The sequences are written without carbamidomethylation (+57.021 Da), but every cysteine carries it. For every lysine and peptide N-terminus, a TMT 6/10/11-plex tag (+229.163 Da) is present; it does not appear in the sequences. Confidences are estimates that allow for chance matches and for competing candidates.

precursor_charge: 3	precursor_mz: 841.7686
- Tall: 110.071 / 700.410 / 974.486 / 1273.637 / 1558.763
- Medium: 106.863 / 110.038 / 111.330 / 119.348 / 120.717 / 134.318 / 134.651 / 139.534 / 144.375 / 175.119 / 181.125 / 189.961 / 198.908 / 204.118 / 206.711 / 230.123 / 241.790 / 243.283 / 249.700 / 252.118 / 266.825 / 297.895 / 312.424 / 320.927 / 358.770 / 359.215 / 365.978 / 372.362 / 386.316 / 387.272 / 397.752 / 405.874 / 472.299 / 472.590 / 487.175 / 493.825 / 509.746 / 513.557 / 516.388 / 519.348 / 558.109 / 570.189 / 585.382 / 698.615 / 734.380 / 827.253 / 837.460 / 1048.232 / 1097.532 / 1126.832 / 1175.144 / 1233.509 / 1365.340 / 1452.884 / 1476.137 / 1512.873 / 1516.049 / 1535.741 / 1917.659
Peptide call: ELLDHQGDIDALSDAAQDLVR
Est. probability: 0.99
Modifications: only the fixed ones
Molecular formula: C104[13C]4H176N29[15N]O39
Precursor mass error: +1.0 ppm
Intensity explained: 33%
Bond coverage: 10 of 20
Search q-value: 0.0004
Protein: Nesprin-1 (MGAL_10B088968, A0A8B6F2T3)
Protein positions: 1686-1706
Species: Mytilus galloprovincialis
Measured neutral mass: 2522.284 Da
Residues whose order the peaks leave open: G7-I9, D10-L12, S13-D18, L19-V20
Fragment ions: y(1) +R = 175.12, y(3) +LV = 387.27, y(9) = 974.49, y(12) +DAL = 1273.64, y(15) +GDI = 1558.76, b(1) +E = 359.22, b(2) +L = 472.30, b(3) +L = 585.38, b(4) +D = 700.41, b(5) +H = 837.46, imm H = 110.07

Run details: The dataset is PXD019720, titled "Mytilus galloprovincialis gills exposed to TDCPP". The sample under study is from Mytilus galloprovincialis. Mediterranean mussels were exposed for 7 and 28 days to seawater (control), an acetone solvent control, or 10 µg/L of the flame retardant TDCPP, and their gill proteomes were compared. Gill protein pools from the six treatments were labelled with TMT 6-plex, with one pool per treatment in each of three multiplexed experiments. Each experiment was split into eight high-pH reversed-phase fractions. Conditions of this sample: run type: fraction series; material: gills; mixed conditions: control, solvent control (acetone) and TDCPP 10 µg/L at 7 and 28 days; extract: high pH reversed-phase peptide fraction; fraction: fraction 3. The peptides result from digestion with trypsin. The spectra were recorded on LTQ Orbitrap Elite.